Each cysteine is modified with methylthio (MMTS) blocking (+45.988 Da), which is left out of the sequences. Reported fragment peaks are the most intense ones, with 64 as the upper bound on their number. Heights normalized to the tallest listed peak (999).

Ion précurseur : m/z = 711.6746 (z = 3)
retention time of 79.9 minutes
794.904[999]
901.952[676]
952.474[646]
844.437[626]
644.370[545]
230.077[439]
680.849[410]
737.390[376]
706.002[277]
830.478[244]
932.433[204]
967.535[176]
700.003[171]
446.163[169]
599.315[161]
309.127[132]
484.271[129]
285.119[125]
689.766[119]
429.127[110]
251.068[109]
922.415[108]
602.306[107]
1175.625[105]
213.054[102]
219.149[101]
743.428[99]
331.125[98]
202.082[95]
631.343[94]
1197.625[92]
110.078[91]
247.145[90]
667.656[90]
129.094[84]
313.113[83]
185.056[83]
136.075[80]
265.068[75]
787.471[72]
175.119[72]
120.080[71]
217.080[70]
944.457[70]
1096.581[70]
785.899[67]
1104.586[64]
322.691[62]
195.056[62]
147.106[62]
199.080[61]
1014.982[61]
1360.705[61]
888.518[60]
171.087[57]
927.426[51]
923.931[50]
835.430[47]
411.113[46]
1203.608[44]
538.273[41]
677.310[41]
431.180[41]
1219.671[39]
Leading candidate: DNTDVDIYTEHSVPTTVAR
How sure: 99%
Modified residues: none | Elemental formula: C90H141N25O35 | Monoisotopic mass: 2132.0022 Da | Share of listed intensity explained: 68% | Bond coverage: 12 of 18 | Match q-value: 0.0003 | Protein match: WD_REPEATS_REGION domain-containing protein (HPBE_LOCUS19739, A0A183GC65) | Residues: 53-71 | Taxon: Heligmosomoides polygyrus | Neutral mass: 2132.002 Da | Residues the ladder does not order: D1-N2, S12-V13, P14-A18
What each peak is: imm Y (136.08), y1 (175.12), a2 (202.08), b2-NH3 (213.05), internal TD (217.08), b2 (230.08), b3-H2O (313.11), y6 2+ (322.69), b3 (331.13), b4-NH3 (429.13), internal TDVD (431.18), y9 2+ (484.27), y11 2+ (599.32), y6 (644.37), y12 2+ (680.85), precursor-NH3 3+ (706.00), y13 2+ (737.39), y14-H2O 2+ (785.90), y14 2+ (794.90), y8 (830.48), y15-H2O 2+ (835.43), y15 2+ (844.44), y16 2+ (901.95), y17 2+ (952.47), y9 (967.54), y10 (1096.58), y11 (1197.63)

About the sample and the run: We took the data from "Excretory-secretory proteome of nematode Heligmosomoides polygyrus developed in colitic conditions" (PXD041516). Species of origin: Heligmosomoides polygyrus bakeri. Sample conditions: material: excretory-secretory products; time: L4 stage (6 days post infection). Proteins were cut into peptides with trypsin. MS instrument: LTQ Orbitrap Elite.